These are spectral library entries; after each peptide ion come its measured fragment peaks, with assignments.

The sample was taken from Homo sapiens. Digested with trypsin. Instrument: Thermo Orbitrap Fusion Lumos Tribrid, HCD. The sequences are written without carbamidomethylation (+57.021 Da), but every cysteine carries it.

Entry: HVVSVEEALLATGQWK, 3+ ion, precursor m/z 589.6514
964.507;29 b9
916.526;14 y8
851.424;100 b8
833.413;9 b8-H2O
823.432;11 a8
803.440;51 y7
785.429;7 y7-H2O
780.387;82 b7
752.370;12
690.355;85 y6
672.346;14 y6-H2O
651.345;54 b6
619.319;56 y5
544.251;8
522.302;27 b5
518.272;32 y4
504.292;27 b5-H2O
444.224;9 y3-NH3
443.239;7 y3-H2O
426.217;12 b8(2+)
423.235;14 b4
405.223;13 b4-H2O
390.697;13 b7(2+)
358.168;9 internal ATGQ
336.202;22 b3
333.191;42 y2
326.175;7 b6(2+)
318.192;13 b3-H2O
287.134;15 internal TGQ
259.091;9 internal EE
241.081;7 internal EE-H2O
237.134;28 b2
209.139;19 a2
199.180;7
178.281;17
159.091;12 W immonium
157.133;7
147.112;7 y1
110.071;11 H immonium
102.054;18 E immonium
Conf.: 0.99

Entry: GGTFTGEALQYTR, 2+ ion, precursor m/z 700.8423
1388.450;6
1038.520;63 y9
937.473;100 y8
931.405;6
881.443;6
880.454;21 y7
807.468;5
751.410;59 y6
680.374;23 y5
651.342;8
567.289;28 y4
550.267;6 y4-NH3
476.256;12
439.230;19 y3
428.193;6
423.225;10
401.184;7
345.156;6 b4-H2O
317.161;28
276.166;13 y2
259.139;7 y2-NH3
258.107;9 internal GEA
249.123;12 internal TF
242.150;6 internal LQ
221.128;18 internal TF-CO
216.097;24 b3
210.025;47
203.114;6
198.087;18 b3-H2O
197.128;6
178.291;9
178.272;22
178.053;22
175.119;26 y1
170.092;16
159.077;6 internal GT
136.076;12 Y immonium
120.081;56 F immonium
110.071;7
101.071;8 Q immonium
Conf.: 0.99